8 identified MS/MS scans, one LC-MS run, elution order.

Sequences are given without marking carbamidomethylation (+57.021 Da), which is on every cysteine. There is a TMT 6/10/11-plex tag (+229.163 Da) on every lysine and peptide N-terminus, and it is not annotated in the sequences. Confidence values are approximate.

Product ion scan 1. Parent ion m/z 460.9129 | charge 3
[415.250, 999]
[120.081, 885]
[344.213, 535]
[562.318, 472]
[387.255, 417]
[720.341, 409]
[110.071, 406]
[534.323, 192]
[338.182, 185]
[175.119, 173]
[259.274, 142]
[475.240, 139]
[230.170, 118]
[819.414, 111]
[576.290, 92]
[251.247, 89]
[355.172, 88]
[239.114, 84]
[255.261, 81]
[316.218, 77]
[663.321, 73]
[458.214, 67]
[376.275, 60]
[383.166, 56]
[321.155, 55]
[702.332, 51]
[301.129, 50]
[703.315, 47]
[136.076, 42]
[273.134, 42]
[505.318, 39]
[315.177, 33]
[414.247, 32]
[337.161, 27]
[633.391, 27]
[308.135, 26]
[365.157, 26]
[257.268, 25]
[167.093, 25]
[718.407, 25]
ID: NAFVGSTHYR
Certainty: 99%
Also possible: none
Peak labels: 110.071 = H immonium, 120.081 = F immonium, 136.076 = Y immonium, 175.119 = y1, 230.170 = cleaved tag, 239.114 = TH internal, 273.134 = HY-CO internal, 301.129 = HY internal, 316.218 = a1, 321.155 = y2-NH3, 338.182 = y2, 344.213 = b1, 383.166 = GSTH internal, 387.255 = a2, 415.250 = b2, 458.214 = y3-NH3, 475.240 = y3, 534.323 = a3, 562.318 = b3, 576.290 = y4, 663.321 = y5, 702.332 = y6-H2O, 703.315 = y6-NH3, 718.407 = b5, 720.341 = y6, 819.414 = y7

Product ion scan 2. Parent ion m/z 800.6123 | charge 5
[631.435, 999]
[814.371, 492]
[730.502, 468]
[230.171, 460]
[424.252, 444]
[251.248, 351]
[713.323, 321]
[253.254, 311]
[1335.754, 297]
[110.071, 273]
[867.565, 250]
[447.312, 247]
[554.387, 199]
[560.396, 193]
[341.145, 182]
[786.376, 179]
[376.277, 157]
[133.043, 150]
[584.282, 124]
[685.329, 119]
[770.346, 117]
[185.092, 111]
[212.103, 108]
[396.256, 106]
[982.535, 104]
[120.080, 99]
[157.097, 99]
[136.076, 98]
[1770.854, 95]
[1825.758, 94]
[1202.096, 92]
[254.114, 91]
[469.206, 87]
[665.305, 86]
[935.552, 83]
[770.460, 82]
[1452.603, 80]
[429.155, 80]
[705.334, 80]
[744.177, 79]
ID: GHCETPSSSEPVKPGGGCYFAPNEQHVALAK
Certainty: 90%
Also possible: none
Peak labels: 110.071 = H immonium, 120.080 = F immonium, 133.043 = C(cam) immonium, 136.076 = Y immonium, 157.097 = PS-CO internal, 185.092 = PS internal, 212.103 = PN internal, 230.171 = cleaved tag, 341.145 = PNE internal, 376.277 = y1, 396.256 = a2, 424.252 = b2, 429.155 = PGGGC internal, 447.312 = y2, 469.206 = PNEQ internal, 554.387 = PVK internal, 560.396 = y3, 584.282 = b3, 631.435 = y4, 685.329 = a4, 705.334 = PNEQHV internal, 713.323 = b4, 730.502 = y5, 786.376 = a5, 814.371 = b5, 867.565 = y6, 1335.754 = y10

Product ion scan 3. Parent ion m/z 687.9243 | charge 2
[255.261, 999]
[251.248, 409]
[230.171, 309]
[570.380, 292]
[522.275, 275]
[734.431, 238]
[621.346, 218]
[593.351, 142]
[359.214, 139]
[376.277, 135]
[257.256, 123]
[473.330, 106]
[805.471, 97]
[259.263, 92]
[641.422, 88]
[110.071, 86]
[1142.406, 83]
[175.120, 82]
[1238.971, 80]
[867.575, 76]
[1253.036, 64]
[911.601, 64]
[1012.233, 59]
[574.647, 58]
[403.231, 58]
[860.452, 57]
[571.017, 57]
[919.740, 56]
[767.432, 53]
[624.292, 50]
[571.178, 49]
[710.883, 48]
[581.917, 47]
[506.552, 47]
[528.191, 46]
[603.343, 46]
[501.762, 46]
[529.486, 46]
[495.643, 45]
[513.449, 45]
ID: EYVIAPPK
Certainty: 98%
Also possible: none
Peak labels: 230.171 = cleaved tag, 359.214 = b1, 376.277 = y1, 473.330 = y2, 522.275 = b2, 570.380 = y3, 593.351 = a3, 621.346 = b3, 641.422 = y4, 734.431 = b4, 805.471 = b5

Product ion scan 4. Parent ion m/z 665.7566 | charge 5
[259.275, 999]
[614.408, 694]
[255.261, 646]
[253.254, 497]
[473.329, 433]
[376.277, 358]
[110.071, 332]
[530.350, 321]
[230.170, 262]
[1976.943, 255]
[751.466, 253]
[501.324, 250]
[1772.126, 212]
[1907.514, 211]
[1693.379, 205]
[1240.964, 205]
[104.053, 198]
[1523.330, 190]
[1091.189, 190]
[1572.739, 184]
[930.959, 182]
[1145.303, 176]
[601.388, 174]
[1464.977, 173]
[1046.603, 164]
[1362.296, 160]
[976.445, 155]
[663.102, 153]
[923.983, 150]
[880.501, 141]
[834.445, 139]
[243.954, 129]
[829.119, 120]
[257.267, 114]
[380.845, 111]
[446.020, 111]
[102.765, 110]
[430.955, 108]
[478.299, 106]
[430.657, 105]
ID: SIAIHEGPDDLGM(ox)GGDAGSLKGGNAGPK
Certainty: 85%
Also possible: none
Peak labels: 104.053 = M immonium, 110.071 = H immonium, 230.170 = cleaved tag, 376.277 = y1, 473.329 = y2, 501.324 = b3, 530.350 = y3, 601.388 = y4, 614.408 = b4, 751.466 = b5, 880.501 = b6

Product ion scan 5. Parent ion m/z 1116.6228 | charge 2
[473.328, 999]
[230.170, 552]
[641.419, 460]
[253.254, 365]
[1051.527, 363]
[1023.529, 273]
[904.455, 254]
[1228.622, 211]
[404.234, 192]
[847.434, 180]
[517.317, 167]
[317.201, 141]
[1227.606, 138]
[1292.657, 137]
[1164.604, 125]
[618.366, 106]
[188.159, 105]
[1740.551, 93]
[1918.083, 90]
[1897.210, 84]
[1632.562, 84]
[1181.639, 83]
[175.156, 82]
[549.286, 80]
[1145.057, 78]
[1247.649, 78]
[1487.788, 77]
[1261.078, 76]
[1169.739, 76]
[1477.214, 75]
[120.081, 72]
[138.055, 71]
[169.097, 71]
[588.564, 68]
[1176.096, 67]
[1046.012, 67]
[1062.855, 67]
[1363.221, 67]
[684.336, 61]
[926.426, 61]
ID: SSLTNDGFLQVEAPAPK
Certainty: 99%
Also possible: none
Peak labels: 120.081 = F immonium, 169.097 = AP internal, 230.170 = cleaved tag, 317.201 = b1, 404.234 = b2, 473.328 = y2, 517.317 = b3, 618.366 = b4, 641.419 = y4, 847.434 = b6, 904.455 = b7, 1023.529 = a8, 1051.527 = b8, 1164.604 = b9, 1292.657 = b10

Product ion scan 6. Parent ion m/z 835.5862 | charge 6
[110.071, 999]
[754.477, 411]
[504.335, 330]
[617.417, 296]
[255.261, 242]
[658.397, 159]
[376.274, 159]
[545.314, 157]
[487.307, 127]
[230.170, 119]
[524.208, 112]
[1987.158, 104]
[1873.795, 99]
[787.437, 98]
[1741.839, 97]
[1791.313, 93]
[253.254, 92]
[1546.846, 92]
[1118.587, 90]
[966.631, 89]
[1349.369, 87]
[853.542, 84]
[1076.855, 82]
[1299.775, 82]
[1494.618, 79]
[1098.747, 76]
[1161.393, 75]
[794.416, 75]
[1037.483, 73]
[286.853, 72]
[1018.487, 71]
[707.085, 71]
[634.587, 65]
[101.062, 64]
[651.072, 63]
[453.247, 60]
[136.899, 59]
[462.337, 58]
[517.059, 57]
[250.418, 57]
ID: DSILEM(ox)ALHVNDHDEMIIHADAEHLELGCASNSEIVHLQK
Certainty: 85%
Also possible: none
Peak labels: 110.071 = H immonium, 230.170 = cleaved tag, 376.274 = y1, 487.307 = y2-NH3, 504.335 = y2, 545.314 = b3, 617.417 = y3, 658.397 = b4, 754.477 = y4, 787.437 = b5, 853.542 = y5, 966.631 = y6, 1118.587 = b8

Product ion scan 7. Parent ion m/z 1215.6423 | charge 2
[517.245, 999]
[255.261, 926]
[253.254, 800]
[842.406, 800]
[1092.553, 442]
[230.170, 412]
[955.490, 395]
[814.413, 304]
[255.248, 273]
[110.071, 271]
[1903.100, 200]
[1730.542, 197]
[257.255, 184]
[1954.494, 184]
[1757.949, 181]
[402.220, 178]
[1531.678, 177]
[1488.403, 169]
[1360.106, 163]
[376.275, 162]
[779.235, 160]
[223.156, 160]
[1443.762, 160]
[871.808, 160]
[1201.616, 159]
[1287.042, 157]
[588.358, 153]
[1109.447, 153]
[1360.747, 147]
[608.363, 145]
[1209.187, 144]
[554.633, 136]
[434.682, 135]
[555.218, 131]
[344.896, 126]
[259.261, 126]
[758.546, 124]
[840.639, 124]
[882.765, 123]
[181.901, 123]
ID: GDDPVEIHIALNGFDMTK
Certainty: 90%
Also possible: none
Peak labels: 110.071 = H immonium, 230.170 = cleaved tag, 376.275 = y1, 402.220 = b2, 517.245 = b3, 608.363 = y3, 814.413 = a6, 842.406 = b6, 955.490 = b7, 1092.553 = b8

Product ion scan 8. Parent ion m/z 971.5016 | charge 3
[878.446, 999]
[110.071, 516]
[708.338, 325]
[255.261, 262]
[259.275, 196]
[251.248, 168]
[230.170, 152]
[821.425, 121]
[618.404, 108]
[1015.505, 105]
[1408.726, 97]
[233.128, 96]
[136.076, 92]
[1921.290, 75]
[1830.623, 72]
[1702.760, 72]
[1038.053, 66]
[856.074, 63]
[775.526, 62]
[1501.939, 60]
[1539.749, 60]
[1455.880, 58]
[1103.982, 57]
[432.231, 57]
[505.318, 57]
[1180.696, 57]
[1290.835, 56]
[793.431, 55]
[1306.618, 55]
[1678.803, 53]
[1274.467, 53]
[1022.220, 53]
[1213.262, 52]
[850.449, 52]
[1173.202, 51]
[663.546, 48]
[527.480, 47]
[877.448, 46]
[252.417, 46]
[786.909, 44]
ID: SDFELGHYAGVVPYGTEGWLEK
Certainty: 90%
Also possible: none
Peak labels: 110.071 = H immonium, 136.076 = Y immonium, 230.170 = cleaved tag, 432.231 = b2, 505.318 = y2, 618.404 = y3, 708.338 = b4, 793.431 = a5, 821.425 = b5, 850.449 = a6, 878.446 = b6, 1015.505 = b7, 1306.618 = b10, 1408.726 = y10

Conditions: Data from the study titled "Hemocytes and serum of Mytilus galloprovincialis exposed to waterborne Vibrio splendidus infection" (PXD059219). The material is from Mytilus galloprovincialis. Mediterranean mussels were challenged with waterborne Vibrio splendidus for 24 hours and hemolymph proteomes were compared with unchallenged controls. Hemocytes and serum were analysed separately, each as a TMT 10-plex of 5 control and 5 infected pools, fractionated into 8 high-pH fractions. Proteins were cut into peptides with trypsin. Spectra were acquired on LTQ Orbitrap Elite.